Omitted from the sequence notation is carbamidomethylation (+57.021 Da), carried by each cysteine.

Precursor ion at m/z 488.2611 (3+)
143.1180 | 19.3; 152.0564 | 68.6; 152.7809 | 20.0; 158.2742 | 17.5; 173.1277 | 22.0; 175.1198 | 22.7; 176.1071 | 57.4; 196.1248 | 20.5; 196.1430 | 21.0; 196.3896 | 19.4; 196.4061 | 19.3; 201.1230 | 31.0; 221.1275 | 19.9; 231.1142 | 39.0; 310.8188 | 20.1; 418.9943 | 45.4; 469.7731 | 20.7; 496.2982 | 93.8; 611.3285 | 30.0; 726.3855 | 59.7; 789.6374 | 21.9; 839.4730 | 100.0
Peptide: FTEFVLTEHALR
Confidence: 0.90
Calculated mass: 1461.7616 Da
Precursor error: -0.1 ppm
Matched intensity: 45%
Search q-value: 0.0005
Protein: Ras-associating domain-containing protein (lin-33, Q9TYQ5)
Matched peaks:
175.1198: y1
496.2982: y4
726.3855: y6
839.4730: y7
469.7731: y8^2
231.1142: b2-18
221.1275: a2

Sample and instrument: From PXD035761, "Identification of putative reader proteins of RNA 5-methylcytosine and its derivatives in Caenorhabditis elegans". Sample from Caenorhabditis elegans. The sample: material: whole worm lysate, RNA bait pulldown; time: gravid adult; medium: NGM plates with E. coli HB101. Digestion protease: trypsin. Data acquired on Q Exactive. Peaks come from MaxQuant's processed lists, in which most multiply charged fragments are given as 1+.